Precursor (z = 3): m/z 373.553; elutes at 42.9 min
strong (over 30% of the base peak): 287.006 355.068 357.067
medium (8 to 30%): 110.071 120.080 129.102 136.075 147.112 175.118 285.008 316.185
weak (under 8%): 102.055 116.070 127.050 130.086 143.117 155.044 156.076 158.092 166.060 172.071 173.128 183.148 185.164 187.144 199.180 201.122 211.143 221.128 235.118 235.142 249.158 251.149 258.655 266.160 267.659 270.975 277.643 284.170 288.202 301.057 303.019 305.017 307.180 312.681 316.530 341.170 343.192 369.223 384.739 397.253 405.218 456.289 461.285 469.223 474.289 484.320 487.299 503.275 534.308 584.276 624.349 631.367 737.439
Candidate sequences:
  GNPLLHAQLR, probability 80%
  other, probability 20%
Peak annotations:
175.118: y1
110.071: imm. H
487.299: y4
155.044: b2-NH3
624.349: y5
312.681: y5++
172.071: b2
369.223: y6++
474.289: y8++
737.439: y6
316.530: y8+++
288.202: y2
158.092: y1-NH3
343.192: b7-H2O++

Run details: Sample organism: Homo sapiens. The study asks how oncogenic NRAS Q61 mutants are stabilised in melanoma and identifies CK1δ and the deubiquitinase USP46 as regulators. Tandem affinity purification coupled to mass spectrometry was used to find interactors of FLAG-S-tagged NRAS Q61R and USP46, compared with an empty vector control, in melanoma cells. The enzyme used for digestion was trypsin. The peptide ions were fragmented by HCD; the mass spectrometer was Q Exactive.